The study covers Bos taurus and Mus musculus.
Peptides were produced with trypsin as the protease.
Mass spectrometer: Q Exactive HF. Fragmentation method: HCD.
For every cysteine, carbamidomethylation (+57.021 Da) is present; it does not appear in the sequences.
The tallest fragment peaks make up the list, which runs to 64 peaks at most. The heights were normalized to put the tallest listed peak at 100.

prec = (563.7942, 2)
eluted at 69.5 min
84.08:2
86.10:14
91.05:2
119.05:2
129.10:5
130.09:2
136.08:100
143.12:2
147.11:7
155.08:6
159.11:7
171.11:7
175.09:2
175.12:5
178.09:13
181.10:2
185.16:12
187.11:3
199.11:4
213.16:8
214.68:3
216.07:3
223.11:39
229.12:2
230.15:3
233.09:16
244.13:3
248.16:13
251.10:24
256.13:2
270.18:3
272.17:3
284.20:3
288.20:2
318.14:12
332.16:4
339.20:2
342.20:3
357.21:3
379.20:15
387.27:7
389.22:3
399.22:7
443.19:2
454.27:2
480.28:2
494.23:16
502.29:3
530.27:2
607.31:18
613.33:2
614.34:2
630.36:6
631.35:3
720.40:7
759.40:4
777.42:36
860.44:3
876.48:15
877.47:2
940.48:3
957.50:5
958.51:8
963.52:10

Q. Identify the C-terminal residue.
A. Lysine, i.e. K.

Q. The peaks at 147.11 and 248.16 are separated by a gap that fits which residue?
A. The interval measures 101.05 and matches threonine (T), residue mass 101.05.

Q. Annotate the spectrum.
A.
147.11 y1 +K
248.16 y2 +T
379.20 y3 +M
494.23 y4 +D
607.31 y5 +L
720.40 y6 +L
777.42 y7 +G
876.48 y8 +V
963.52 y9 +S
251.10 b2 +YS
129.10 y1-H2O
130.09 y1-NH3
230.15 y2-H2O
759.40 y7-H2O
233.09 b2-H2O
332.16 b3-H2O
223.11 a2
143.12 int GL-CO
159.11 int SV-CO
171.11 int GL
187.11 int SV
229.12 int LD
244.13 int SVG
270.18 int VGL
284.20 int GLL
342.20 int LLD
357.21 int SVGL
399.22 int GLLD
84.08 Imm-K-NH3
86.10 Imm-L/I
136.08 Imm-Y

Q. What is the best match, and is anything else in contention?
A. YSVGLLDMTK (confidence 0.99)
Another precursor seems to contribute: LVTPGYVPTEQDVLR, charge 3, m/z 562.97; its peaks: y1 175.12, b2 213.16, y2 288.20, y3 387.27, y5 630.36, y7 860.44, y8 957.50